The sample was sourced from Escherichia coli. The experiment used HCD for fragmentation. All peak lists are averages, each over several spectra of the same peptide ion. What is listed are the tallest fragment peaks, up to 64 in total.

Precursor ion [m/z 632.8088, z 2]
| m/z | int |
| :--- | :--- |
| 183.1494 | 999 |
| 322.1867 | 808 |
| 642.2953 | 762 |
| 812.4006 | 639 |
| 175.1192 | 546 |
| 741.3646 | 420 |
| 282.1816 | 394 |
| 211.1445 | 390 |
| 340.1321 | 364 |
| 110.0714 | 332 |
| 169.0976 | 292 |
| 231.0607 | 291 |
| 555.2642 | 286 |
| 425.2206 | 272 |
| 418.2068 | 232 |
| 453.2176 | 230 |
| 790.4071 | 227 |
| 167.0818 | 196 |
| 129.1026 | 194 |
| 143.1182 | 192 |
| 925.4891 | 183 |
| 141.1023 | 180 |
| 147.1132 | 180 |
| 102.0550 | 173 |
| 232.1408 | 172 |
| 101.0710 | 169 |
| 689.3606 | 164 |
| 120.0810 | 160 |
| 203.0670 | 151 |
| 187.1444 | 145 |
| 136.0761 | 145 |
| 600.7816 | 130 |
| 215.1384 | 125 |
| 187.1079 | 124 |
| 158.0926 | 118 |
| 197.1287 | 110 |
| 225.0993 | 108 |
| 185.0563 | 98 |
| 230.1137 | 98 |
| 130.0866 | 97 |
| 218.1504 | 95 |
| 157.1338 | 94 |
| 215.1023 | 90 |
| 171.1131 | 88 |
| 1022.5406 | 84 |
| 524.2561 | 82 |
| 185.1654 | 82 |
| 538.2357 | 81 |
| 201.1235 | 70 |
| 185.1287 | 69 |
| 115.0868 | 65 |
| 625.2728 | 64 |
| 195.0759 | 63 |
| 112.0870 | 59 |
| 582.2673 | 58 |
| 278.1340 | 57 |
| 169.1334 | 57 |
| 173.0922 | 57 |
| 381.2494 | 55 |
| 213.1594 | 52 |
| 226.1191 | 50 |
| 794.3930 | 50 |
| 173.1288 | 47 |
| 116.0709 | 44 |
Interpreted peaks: 175.1192 y1 +R | 232.1408 y2 +G | 418.2068 y4 +GE | 555.2642 y5 +H | 642.2953 y6 +S | 741.3646 y7 +V | 812.4006 y8 +A | 925.4891 y9 +I | 1022.5406 y10 +P | 340.1321 b3 +Q(pyro)MP | 453.2176 b4 +I | 524.2561 b5 +A | 158.0926 y1-NH3 | 538.2357 y5-NH3 | 625.2728 y6-NH3 | 794.3930 y8-H2O | 425.2206 a4 | 282.1816 int PIA | 381.2494 int PIAV | 102.0550 imm(E) | 110.0714 imm(H) | 112.0870 imm(R-NH3)
Interpretation: Q(pyro)MPIAVSHGEGR (very strong)
Monoisotopic mass: 1263.6030 Da; Intensity explained: 45%; Backbone bonds with an ion: 9 of 11